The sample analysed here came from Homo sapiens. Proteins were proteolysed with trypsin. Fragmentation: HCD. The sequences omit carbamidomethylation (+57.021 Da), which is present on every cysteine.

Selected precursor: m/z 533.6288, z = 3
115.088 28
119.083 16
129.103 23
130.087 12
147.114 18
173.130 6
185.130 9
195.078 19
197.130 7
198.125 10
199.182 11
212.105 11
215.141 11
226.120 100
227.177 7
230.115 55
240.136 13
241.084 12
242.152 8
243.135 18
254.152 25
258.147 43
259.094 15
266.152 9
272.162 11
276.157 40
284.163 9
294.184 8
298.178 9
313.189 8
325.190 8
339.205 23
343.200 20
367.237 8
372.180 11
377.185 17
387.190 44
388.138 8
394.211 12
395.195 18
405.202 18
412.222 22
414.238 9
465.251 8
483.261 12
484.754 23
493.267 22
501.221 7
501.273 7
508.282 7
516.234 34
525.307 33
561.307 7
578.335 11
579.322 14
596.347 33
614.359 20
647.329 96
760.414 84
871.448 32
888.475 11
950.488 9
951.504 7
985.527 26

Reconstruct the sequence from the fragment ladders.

For precursor m/z 533.6288 and charge 3+: neutral mass 1597.865 Da.

y ladder from the C-terminus, baseline water + proton = 19.018:
y1 147.114: +128.096 = K
y2 276.157: +129.043 = E
y3 405.202: +129.045 = E
y5 647.329: +242.127 = a gap that fits E + L/I, or K + N (order open)
y6 760.414: +113.085 = L/I
y7 888.475: +128.061 = Q
y8 985.527: +97.052 = P
Last y ion to whole peptide (MH+): 613.34 = a stretch of undetermined residues

b ladder as read from the N-terminus, with a proton (1.007) as the base:
b2 230.115: +229.108 = a gap that fits Q + T (order open)
b3 343.200: +113.085 = L/I
b4 414.238: +71.038 = A
b5 501.273: +87.035 = S
b6 614.359: +113.086 = L/I

Partial sequence: [gap 229.108]LASLPQL[gap 242.127]EEK. Each L may be isoleucine.

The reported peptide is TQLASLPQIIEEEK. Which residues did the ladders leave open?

- TQ: calculated 229.106, observed 229.108
- IE: calculated 242.127, observed 242.127
The peptide's calculated mass is 1597.856 Da.

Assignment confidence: 0.99
Peaks accounted for:
* 129.103 = y1-H2O
* 130.087 = y1-NH3
* 147.114 = y1
* 185.130 = internal LA
* 198.125 = internal PQ-CO
* 199.182 = internal II-CO
* 212.105 = b2-H2O
* 215.141 = internal IE-CO
* 226.120 = internal PQ
* 227.177 = internal II
* 230.115 = b2
* 241.084 = internal EE-H2O
* 242.152 = internal QL
* 243.135 = internal IE
* 254.152 = internal LAS-H2O
* 258.147 = y2-H2O
* 259.094 = internal EE
* 272.162 = internal LAS
* 276.157 = y2
* 298.178 = internal SLP
* 313.189 = internal QLA
* 325.190 = b3-H2O
* 339.205 = internal LPQ
* 343.200 = b3
* 372.180 = internal IEE
* 387.190 = y3-H2O
* 388.138 = internal EEE
* 405.202 = y3
* 414.238 = b4
* 483.261 = b5-H2O
* 484.754 = y8-NH3++
* 493.267 = y8++
* 501.221 = internal IEEE
* 501.273 = b5
* 516.234 = y4-H2O
* 596.347 = b6-H2O
* 614.359 = b6
* 647.329 = y5
* 760.414 = y6
* 871.448 = y7-NH3
* 888.475 = y7
* 985.527 = y8